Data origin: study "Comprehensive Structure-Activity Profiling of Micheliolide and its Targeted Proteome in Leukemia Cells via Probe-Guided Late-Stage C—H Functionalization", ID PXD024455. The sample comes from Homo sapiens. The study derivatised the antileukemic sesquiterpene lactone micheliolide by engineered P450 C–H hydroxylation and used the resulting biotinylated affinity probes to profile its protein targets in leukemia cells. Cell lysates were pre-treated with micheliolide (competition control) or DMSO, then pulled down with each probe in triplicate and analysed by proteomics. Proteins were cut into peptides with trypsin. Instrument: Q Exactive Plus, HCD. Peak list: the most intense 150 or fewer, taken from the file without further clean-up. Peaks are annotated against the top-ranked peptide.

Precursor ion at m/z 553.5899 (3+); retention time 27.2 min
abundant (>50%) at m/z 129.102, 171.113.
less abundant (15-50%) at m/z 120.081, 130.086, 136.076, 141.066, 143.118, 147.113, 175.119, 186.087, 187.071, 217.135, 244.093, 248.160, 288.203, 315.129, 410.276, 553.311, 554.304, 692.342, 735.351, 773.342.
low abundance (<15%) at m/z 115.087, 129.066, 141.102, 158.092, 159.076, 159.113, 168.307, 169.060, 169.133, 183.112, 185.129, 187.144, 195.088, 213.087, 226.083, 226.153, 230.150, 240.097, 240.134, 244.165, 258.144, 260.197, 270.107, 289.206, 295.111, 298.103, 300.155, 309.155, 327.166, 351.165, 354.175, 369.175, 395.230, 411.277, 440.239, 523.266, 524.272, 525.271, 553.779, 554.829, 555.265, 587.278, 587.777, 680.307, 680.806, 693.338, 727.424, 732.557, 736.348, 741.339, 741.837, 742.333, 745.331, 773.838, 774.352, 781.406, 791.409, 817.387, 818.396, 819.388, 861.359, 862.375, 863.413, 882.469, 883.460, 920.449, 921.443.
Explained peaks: 120.08 immonium F | 129.10 y1-H2O | 130.09 y1-NH3 | 143.12 a2 | 147.11 y1 | 171.11 b2 | 226.08 internal GEG-H2O | 230.15 y2-H2O | 244.09 internal GEG | 248.16 y2 | 300.16 b3 | 327.17 y5 2+ | 395.23 y3 | 524.27 y4 | 525.27 y4 isotope | 587.28 y10 2+ | 587.78 y10 2+ isotope | 680.31 y12 2+ | 680.81 y12 2+ isotope | 741.34 y14-CH4SO 2+ | 741.84 y14-CH4SO 2+ isotope | 742.33 y14-CH4SO 2+ 2nd isotope | 773.34 y14 2+ | 773.84 y14 2+ isotope | 781.41 y6 | 882.47 y7
First choice: LGEGEGSM[+15.9949]TKEEFTK
Confidence: very strong, 99%
Molecular formula: C69H111N17O28S
Theoretical neutral mass: 1657.7505 Da
Matched intensity: 43%
Cleavages seen: 11 of 14
From protein: Sorting nexin-6 (SNX6, Q9UNH7)
Residues: 110-124
Protein's organism: Homo sapiens